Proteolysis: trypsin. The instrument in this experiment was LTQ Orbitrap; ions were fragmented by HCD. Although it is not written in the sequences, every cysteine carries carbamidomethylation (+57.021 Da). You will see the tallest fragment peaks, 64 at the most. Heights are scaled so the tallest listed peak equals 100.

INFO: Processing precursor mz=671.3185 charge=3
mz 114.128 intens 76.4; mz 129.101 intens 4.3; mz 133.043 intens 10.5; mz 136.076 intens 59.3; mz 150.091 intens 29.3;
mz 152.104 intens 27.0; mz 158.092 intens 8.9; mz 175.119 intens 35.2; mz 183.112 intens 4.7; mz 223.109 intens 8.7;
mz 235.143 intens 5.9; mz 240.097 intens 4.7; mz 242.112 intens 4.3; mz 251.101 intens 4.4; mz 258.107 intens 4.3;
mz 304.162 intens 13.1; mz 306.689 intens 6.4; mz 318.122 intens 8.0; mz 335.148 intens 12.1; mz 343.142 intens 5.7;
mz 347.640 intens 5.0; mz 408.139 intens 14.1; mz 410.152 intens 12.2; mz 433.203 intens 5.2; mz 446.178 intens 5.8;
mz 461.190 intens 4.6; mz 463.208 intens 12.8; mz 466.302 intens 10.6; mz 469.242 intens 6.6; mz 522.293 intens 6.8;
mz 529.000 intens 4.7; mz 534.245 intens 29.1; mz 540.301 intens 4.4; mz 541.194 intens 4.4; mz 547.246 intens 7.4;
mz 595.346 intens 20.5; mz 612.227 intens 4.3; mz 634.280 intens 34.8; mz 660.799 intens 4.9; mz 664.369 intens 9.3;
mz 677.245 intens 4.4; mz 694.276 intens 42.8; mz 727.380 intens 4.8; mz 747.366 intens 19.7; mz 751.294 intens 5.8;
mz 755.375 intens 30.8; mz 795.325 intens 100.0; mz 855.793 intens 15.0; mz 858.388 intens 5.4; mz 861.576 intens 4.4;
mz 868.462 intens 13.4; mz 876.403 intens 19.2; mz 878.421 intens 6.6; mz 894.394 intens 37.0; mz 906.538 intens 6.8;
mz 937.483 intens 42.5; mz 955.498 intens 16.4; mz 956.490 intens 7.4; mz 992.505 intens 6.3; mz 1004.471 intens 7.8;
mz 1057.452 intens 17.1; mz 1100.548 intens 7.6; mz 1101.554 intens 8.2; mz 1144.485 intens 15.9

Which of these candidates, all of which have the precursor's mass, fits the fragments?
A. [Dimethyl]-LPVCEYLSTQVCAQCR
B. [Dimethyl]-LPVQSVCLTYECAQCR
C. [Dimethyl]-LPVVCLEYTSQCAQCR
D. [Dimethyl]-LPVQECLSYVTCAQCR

Candidate D: [Dimethyl]-LPVQECLSYVTCAQCR. Matched b and y ion counts: 6 for A, 7 for B, 6 for C and 15 for D.

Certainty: 90%
What each peak is: 795.325 = y6; 114.128 = a1; 136.076 = immonium Y; 694.276 = y5; 937.483 = b8-H2O; 894.394 = y7; 175.119 = y1; 755.375 = b6; 534.245 = y4; 595.346 = b5; 1057.452 = y8; 955.498 = b8; 1144.485 = y9; 868.462 = b7; 463.208 = y3; 335.148 = y2; 466.302 = b4; 133.043 = immonium C(cam); 158.092 = y1-NH3; 223.109 = internal SY-CO; 1101.554 = b9-H2O+i; 318.122 = y2-NH3; 1100.548 = b9-H2O; 446.178 = y3-NH3; 347.640 = y5(2+); 727.380 = a6; 240.097 = internal QE-H2O; 251.101 = internal SY; 677.245 = y5-NH3; 258.107 = internal QE